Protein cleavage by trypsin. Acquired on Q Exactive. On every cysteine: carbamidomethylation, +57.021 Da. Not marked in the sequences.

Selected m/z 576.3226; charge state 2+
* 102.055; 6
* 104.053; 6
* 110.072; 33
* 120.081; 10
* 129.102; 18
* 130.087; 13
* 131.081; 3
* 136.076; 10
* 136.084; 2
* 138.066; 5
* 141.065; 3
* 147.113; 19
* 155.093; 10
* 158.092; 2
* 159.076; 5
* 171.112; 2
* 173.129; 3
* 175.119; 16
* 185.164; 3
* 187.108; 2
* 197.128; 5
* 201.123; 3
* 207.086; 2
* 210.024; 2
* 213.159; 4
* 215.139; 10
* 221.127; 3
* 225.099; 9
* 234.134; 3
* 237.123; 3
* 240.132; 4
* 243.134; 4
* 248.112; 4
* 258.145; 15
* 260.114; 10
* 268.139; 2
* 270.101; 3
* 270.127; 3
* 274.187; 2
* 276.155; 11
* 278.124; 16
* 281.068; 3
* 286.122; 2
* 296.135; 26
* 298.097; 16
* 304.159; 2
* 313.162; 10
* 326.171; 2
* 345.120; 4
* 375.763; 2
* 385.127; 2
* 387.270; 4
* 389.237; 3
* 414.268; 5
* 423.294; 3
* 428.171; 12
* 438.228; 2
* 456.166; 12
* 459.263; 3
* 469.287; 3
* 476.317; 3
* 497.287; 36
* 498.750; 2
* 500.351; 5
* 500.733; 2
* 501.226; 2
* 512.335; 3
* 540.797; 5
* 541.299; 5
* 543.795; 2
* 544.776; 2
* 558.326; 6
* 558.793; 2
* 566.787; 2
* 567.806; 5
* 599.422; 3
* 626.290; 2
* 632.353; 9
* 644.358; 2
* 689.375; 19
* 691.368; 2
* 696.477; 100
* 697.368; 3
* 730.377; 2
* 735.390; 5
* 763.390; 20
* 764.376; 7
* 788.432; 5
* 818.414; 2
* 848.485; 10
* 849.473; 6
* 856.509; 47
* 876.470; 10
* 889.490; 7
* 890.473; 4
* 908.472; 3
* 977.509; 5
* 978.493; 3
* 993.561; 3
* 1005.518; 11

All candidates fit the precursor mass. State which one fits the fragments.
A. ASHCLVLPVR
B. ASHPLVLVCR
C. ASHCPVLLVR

Candidate C, ASHCPVLLVR. The matched b and y ions number 11 for A, 8 for B and 14 for C.

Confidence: secure
Matched peaks: [(110.07, "imm H"), (131.08, "a2"), (141.07, "b2-H2O"), (158.09, "y1-NH3"), (159.08, "b2"), (175.12, "y1"), (185.16, "VL-CO internal"), (197.13, "PV internal"), (207.09, "SH-H2O internal"), (213.16, "VL internal"), (225.10, "SH internal"), (268.14, "a3"), (270.10, "HC-CO internal"), (274.19, "y2"), (278.12, "b3-H2O"), (296.14, "b3"), (298.10, "HC internal"), (385.13, "SHC internal"), (387.27, "y3"), (423.29, "PVLL internal"), (428.17, "a4"), (456.17, "b4"), (497.29, "y8^2+"), (500.35, "y4"), (540.80, "y9^2+"), (541.30, "y9^2+ iso1"), (567.81, "precursor-NH3^2+"), (599.42, "y5"), (696.48, "y6"), (856.51, "y7"), (977.51, "b9"), (993.56, "y8")]